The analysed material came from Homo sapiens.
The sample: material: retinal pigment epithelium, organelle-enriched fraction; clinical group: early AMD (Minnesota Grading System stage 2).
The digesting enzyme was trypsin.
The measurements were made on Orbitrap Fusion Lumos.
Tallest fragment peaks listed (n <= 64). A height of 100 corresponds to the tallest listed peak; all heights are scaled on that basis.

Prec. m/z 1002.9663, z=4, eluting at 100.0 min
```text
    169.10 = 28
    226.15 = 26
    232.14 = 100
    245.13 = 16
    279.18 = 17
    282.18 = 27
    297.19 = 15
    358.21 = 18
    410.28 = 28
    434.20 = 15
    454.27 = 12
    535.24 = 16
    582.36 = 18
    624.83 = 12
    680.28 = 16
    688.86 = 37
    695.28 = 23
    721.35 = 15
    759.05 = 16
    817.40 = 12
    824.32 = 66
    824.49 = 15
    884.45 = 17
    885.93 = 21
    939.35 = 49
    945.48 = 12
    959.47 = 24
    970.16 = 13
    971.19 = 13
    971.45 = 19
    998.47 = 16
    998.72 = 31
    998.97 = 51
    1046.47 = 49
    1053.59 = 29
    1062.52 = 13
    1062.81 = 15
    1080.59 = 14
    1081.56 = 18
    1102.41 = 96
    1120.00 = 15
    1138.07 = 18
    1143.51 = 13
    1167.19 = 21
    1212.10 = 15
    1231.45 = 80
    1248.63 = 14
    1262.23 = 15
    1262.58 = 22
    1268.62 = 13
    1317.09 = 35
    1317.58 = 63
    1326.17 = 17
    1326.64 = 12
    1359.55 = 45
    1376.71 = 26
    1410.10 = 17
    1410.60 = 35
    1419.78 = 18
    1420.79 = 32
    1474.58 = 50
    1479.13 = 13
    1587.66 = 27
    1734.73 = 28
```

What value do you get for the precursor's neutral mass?
4007.836 Da, where the mass equals 4 times (m/z − 1.00728).

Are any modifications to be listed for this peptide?
Yes, it has carbamidomethylation on C16 and carbamidomethylation on C30.

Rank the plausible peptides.
KPALTAIEGTAHGEPC[+57.0215]HFPFLFLDKEYDEC[+57.0215]TSDGR (confidence 98%)

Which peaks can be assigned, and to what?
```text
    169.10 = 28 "PA internal"
    226.15 = 26 "b2"
    232.14 = 100 "y2"
    245.13 = 16 "FP internal"
    279.18 = 17 "b3-H2O"
    282.18 = 27 "PAL internal"
    297.19 = 15 "b3"
    358.21 = 18 "PFL internal"
    410.28 = 28 "b4"
    434.20 = 15 "y4"
    454.27 = 12 "PALTA internal"
    535.24 = 16 "y5"
    582.36 = 18 "b6"
    624.83 = 12 "none"
    680.28 = 16 "y11++"
    688.86 = 37 "b14++"
    695.28 = 23 "y6"
    721.35 = 15 "b20+++"
    759.05 = 16 "b21+++"
    817.40 = 12 "b16++"
    824.32 = 66 "y7"
    824.49 = 15 "b8"
    884.45 = 17 "none"
    885.93 = 21 "b17++"
    939.35 = 49 "y8"
    945.48 = 12 "none"
    959.47 = 24 "b18++"
    970.16 = 13 "none"
    971.19 = 13 "none"
    971.45 = 19 "none"
    998.47 = 16 "parent-H2O++++"
    998.72 = 31 "parent-NH3++++"
    998.97 = 51 "parent-NH3++++ isotope"
    1046.47 = 49 "y17++"
    1053.59 = 29 "b11"
    1062.52 = 13 "b28+++"
    1062.81 = 15 "none"
    1080.59 = 14 "none"
    1081.56 = 18 "none"
    1102.41 = 96 "y9"
    1120.00 = 15 "y18++"
    1138.07 = 18 "b21++"
    1143.51 = 13 "none"
    1167.19 = 21 "none"
    1212.10 = 15 "none"
    1231.45 = 80 "y10"
    1248.63 = 14 "none"
    1262.23 = 15 "none"
    1262.58 = 22 "none"
    1268.62 = 13 "none"
    1317.09 = 35 "y21++"
    1317.58 = 63 "y21++ isotope"
    1326.17 = 17 "none"
    1326.64 = 12 "none"
    1359.55 = 45 "y11"
    1376.71 = 26 "b14"
    1410.10 = 17 "y23++"
    1410.60 = 35 "y23++ isotope"
    1419.78 = 18 "none"
    1420.79 = 32 "none"
    1474.58 = 50 "y12"
    1479.13 = 13 "none"
    1587.66 = 27 "y13"
    1734.73 = 28 "y14"
```

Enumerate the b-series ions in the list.
b2, b3, b4, b6, b8, b11, b14, b16, b17, b18, b20, b21 and b28.

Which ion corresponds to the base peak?
The signal at m/z 232.14 corresponds to y2, namely the last 2 residues (GR), charge 1+.